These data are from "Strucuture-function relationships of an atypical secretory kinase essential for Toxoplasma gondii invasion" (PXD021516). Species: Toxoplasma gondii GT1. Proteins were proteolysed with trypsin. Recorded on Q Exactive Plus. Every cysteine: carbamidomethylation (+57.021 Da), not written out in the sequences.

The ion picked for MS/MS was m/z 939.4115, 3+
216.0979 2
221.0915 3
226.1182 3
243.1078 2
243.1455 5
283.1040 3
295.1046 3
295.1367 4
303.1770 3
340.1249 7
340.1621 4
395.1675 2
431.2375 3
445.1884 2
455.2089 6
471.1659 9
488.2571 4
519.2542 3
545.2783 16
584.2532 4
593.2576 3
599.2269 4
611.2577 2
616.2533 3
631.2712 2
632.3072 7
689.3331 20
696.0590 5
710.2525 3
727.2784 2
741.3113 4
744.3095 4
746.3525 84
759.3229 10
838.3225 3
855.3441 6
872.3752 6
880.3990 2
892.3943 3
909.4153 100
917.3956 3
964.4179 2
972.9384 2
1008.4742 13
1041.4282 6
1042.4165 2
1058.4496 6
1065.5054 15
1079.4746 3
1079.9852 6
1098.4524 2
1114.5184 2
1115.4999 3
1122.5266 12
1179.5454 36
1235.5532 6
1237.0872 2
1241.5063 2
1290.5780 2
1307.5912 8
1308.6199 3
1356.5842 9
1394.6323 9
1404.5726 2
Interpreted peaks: 303.1770 (y2 +QR), 431.2375 (y3 +Q), 488.2571 (y4 +G), 545.2783 (y5 +G), 632.3072 (y6 +S), 689.3331 (y7 +G), 746.3525 (y8 +G), 909.4153 (y9 +Y), 455.2089 (y9(2+)), 1008.4742 (y10 +V), 1065.5054 (y11 +G), 1122.5266 (y12 +G), 1179.5454 (y13 +G), 1307.5912 (y14 +Q), 1394.6323 (y15 +S), 972.9384 (y20(2+)), 243.1078 (b3 +GNA), 616.2533 (b7), 744.3095 (b8 +Q), 872.3752 (b9 +Q), 1058.4496 (b10 +W), 892.3943 (y9-NH3), 1290.5780 (y14-NH3), 964.4179 (y20-NH3(2+)), 283.1040 (b4-NH3), 340.1249 (b5-NH3), 471.1659 (b6-NH3), 599.2269 (b7-NH3), 727.2784 (b8-NH3), 855.3441 (b9-NH3), 1041.4282 (b10-NH3), 1098.4524 (b11-NH3), 1241.5063 (b13-H2O), 1404.5726 (b14-H2O), 216.0979 (internal SQ), 221.0915 (internal GY), 445.1884 (internal GMQQ)
Proposed sequence: GNAGGMQQQWGSGYSQGGGVYGGSGGQQR
Probability correct: 0.99
Modified residues: none; Mass error: +0.3 ppm; Share of listed intensity explained: 80%; Bond coverage: 19 of 28; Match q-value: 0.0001; Precursor neutral mass: 2815.213 Da
Looks chimeric with: MQHFSQPQNSVPSQPANPAHVDPNNNPEGDEGWK/4 at m/z 939.17, with 519.2542 (y4), 759.3229 (b6), 917.3956 (y8), 1356.5842 (y12)